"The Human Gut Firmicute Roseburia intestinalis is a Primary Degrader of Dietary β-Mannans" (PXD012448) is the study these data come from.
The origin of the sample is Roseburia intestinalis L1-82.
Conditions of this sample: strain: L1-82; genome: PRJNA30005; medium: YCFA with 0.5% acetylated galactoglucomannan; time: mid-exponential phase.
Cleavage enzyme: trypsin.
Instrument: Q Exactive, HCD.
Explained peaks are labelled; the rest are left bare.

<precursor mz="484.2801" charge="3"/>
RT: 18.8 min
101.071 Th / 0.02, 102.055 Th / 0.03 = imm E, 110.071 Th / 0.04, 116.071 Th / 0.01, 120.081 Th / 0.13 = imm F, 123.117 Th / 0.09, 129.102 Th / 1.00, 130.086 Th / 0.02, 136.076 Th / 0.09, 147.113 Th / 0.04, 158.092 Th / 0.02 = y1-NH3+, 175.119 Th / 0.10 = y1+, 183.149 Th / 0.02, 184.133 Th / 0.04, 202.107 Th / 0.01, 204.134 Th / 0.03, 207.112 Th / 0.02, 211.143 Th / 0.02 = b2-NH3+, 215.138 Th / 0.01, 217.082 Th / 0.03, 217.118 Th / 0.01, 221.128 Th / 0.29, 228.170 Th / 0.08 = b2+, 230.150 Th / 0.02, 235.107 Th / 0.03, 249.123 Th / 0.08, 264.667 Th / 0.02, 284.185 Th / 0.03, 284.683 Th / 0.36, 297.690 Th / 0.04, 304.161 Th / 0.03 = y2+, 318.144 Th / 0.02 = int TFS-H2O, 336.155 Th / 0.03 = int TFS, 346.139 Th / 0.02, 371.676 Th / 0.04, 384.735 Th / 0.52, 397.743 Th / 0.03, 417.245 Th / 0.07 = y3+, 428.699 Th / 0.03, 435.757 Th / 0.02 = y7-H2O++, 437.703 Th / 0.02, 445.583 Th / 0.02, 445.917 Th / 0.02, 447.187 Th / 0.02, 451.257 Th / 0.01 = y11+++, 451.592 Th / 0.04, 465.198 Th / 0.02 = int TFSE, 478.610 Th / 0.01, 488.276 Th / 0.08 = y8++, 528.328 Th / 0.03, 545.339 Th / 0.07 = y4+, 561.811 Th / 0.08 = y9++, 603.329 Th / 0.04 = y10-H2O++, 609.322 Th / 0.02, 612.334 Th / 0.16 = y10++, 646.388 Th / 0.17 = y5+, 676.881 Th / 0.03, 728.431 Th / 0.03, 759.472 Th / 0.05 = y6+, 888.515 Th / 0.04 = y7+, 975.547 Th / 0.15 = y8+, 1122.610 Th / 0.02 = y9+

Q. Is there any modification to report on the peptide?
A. None to report.

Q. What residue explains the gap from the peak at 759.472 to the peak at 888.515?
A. Peak-to-peak difference 129.043; matches glutamate (E), residue mass 129.043.

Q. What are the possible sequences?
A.
1. VKTFSEITKLER [near certain, 99%]